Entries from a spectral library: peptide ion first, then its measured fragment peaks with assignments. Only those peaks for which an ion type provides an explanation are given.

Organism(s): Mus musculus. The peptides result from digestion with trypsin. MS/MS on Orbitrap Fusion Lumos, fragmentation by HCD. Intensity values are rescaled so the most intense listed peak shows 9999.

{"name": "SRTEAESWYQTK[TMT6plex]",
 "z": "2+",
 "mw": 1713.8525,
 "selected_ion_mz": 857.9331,
 "mzs": [227.114, 230.170, 244.140, 302.135, 328.161, 376.276, 446.236, 457.204, 474.231, 477.323, 528.242, 588.355, 605.382, 646.315, 674.310, 768.445, 919.426, 947.421, 948.424, 954.524, 1041.556, 1170.597, 1241.635],
 "intensities": [5544, 9999, 1930, 1498, 1233, 7627, 1321, 1504, 3302, 6805, 1048, 1453, 4930, 2116, 4333, 6155, 1143, 1283, 1467, 2341, 3458, 1023, 1402],
 "annotation": ["b2-NH3", "cleaved tag", "b2", "internal-TEA", "b3-NH3", "y1", "a4", "b4-NH3", "b4", "y2", "b5-NH3", "y3-NH3", "y3", "a6", "b6", "y4", "a8", "b8", "b8 isotope", "y5", "y6", "y7", "y8"]}
Chance of being right: 99%

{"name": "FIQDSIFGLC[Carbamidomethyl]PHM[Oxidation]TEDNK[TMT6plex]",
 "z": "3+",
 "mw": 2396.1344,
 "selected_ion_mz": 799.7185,
 "mzs": [120.081, 133.043, 230.170, 233.165, 261.160, 313.114, 318.181, 331.125, 357.177, 376.276, 389.218, 490.319, 528.270, 560.269, 576.796, 605.346, 608.795, 734.388, 741.864, 773.863, 815.398, 817.425, 835.435, 847.397, 918.472, 982.470, 1055.531, 1119.527, 1152.583, 1216.582, 1312.614, 1482.719],
 "intensities": [7997, 1197, 2785, 7978, 1528, 2556, 1251, 1660, 556, 1902, 601, 5414, 3315, 2215, 3823, 2885, 2303, 3794, 1826, 589, 2695, 753, 7465, 1156, 9999, 1692, 3684, 626, 9042, 1586, 1478, 859],
 "annotation": ["immonium F", "immonium C(cam)", "cleaved tag", "a2", "b2", "internal-QDS-H2O", "internal-IFG", "internal-QDS", "internal-IQD", "y1", "b3", "y2", "y7-CH4SO++", "y7++", "y8-CH4SO++", "y3", "y8++", "y4", "y11-CH4SO++", "y11++", "y12-CH4SO++", "y5-H2O", "y5", "y12++", "y6-CH4SO", "y6", "y7-CH4SO", "y7", "y8-CH4SO", "y8", "y9-CH4SO", "y11-CH4SO"]}
Chance of being right: 99%

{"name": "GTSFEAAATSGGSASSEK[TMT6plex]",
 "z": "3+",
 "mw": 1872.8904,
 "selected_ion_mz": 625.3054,
 "mzs": [120.081, 145.061, 159.076, 171.076, 183.076, 189.087, 201.087, 202.082, 207.113, 228.098, 230.170, 235.107, 244.157, 277.118, 348.155, 376.276, 487.308, 505.318, 574.339, 592.350, 646.282, 661.371, 679.382, 750.419, 837.450, 894.471, 933.482, 951.492, 1038.524, 1139.571],
 "intensities": [1714, 723, 1076, 629, 972, 751, 754, 737, 1539, 2214, 3523, 933, 781, 949, 779, 9101, 852, 6884, 854, 9337, 707, 1108, 9999, 2836, 1272, 1132, 808, 1853, 1530, 576],
 "annotation": ["immonium F", "internal-SG", "b2", "internal-TS-H2O", "internal-EA-H2O", "internal-TS", "internal-EA", "internal-SGG", "internal-SF-CO", "b3-H2O", "cleaved tag", "internal-SF", "y2-H2O++", "internal-FE", "internal-FEA", "y1", "y2-H2O", "y2", "y3-H2O", "y3", "b7-H2O", "y4-H2O", "y4", "y5", "y6", "y7", "y8-H2O", "y8", "y9", "y10"]}
Chance of being right: 99%

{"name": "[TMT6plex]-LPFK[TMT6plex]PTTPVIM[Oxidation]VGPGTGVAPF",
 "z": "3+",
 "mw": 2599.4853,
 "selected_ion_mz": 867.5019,
 "mzs": [120.081, 230.170, 263.139, 313.151, 315.259, 334.176, 343.254, 412.218, 472.820, 571.872, 602.387, 622.394, 720.456, 776.998, 777.499, 850.514, 851.016, 901.532, 916.637, 928.557, 929.062, 944.633, 1243.783, 1552.981, 1553.989, 1700.029],
 "intensities": [612, 5344, 9999, 928, 1858, 1673, 4911, 515, 1432, 502, 830, 3042, 7241, 3729, 4888, 2862, 4051, 770, 1025, 877, 1763, 2592, 1669, 679, 819, 548],
 "annotation": ["immonium F", "cleaved tag", "y2", "internal-GPGT", "a1", "y3", "b1", "internal-PGTGV", "b4++", "b6++", "internal-PFK[TMT6plex]", "b7++", "b9++", "b10++", "b10++ isotope", "b11++", "b11++ isotope", "internal-PFK[TMT6plex]PTT", "a4", "b13++", "b13++ isotope", "b4", "b7", "b10", "b10 isotope", "b11"]}
Chance of being right: 99%

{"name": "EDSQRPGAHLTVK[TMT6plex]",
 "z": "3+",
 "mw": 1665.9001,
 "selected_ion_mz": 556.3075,
 "mzs": [217.082, 223.155, 227.066, 230.170, 245.077, 251.150, 363.177, 372.199, 376.276, 404.766, 475.344, 480.718, 489.723, 526.327, 546.265, 550.304, 558.381, 576.392, 587.783, 595.864, 598.258, 604.377, 616.268, 671.465, 689.475, 711.922, 752.331, 769.436, 770.342, 813.384, 823.368, 841.379, 950.442, 960.426, 978.437],
 "intensities": [306, 381, 449, 1662, 334, 498, 386, 242, 5693, 255, 4296, 740, 2121, 489, 322, 401, 467, 9999, 467, 362, 569, 302, 1060, 580, 4094, 1260, 498, 738, 580, 4043, 2442, 7358, 1335, 580, 2333],
 "annotation": ["a2", "internal-HL-CO", "b2-H2O", "cleaved tag", "b2", "internal-HL", "internal-PGAH", "internal-SQR", "y1", "y5-H2O++", "y2", "b9-H2O++", "b9++", "y8++", "b10++", "prec-H2O+++", "y3-H2O", "y3", "b11-H2O++", "y9-NH3++", "b5-H2O", "y9++", "b5", "y4-H2O", "y4", "y11++", "b7-H2O", "y12++", "b7", "a8", "b8-H2O", "b8", "a9", "b9-H2O", "b9"]}
Chance of being right: 99%

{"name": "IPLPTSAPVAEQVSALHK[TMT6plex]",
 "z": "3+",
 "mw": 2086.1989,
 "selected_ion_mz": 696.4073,
 "mzs": [169.134, 171.113, 181.097, 183.149, 197.129, 199.108, 201.087, 211.144, 230.170, 257.171, 258.109, 268.130, 268.166, 286.140, 313.714, 324.229, 329.146, 339.167, 357.177, 376.276, 392.748, 397.209, 428.214, 513.335, 525.267, 553.299, 567.314, 606.352, 606.853, 624.335, 626.419, 680.398, 704.412, 784.488, 876.519, 883.556, 947.555, 948.559, 994.591, 1011.614, 1076.599, 1077.602, 1140.656, 1211.694, 1212.697, 1310.763, 1311.765, 1407.814],
 "intensities": [1661, 1716, 851, 6127, 1273, 1299, 939, 6977, 2541, 2195, 553, 2495, 1582, 1383, 516, 756, 1165, 1882, 1728, 7831, 514, 1640, 473, 9999, 1517, 684, 721, 1296, 1527, 1235, 3474, 1363, 2622, 8920, 1520, 2917, 1092, 1110, 916, 1881, 590, 677, 1999, 2390, 2988, 659, 851, 1905],
 "annotation": ["internal-PV-CO", "internal-VA", "internal-PT-H2O", "a2", "internal-PV", "internal-PT", "internal-AE", "b2", "cleaved tag", "y2++", "internal-EQ", "internal-PTS-H2O", "internal-APV", "internal-PTS", "y3++", "b3", "internal-AEQ", "internal-EQV-H2O", "internal-EQV", "y1", "y5++", "internal-PVAE", "internal-VAEQ", "y2", "internal-PVAEQ", "internal-PTSAPV", "internal-PLPTSA", "y9++", "y9++ isotope", "internal-PVAEQV", "y3", "b7", "y11++", "y5", "b9", "y6", "b10", "b10 isotope", "y7-NH3", "y7", "b11", "b11 isotope", "y8", "y9", "y9 isotope", "y10", "y10 isotope", "y11"]}
Chance of being right: 99%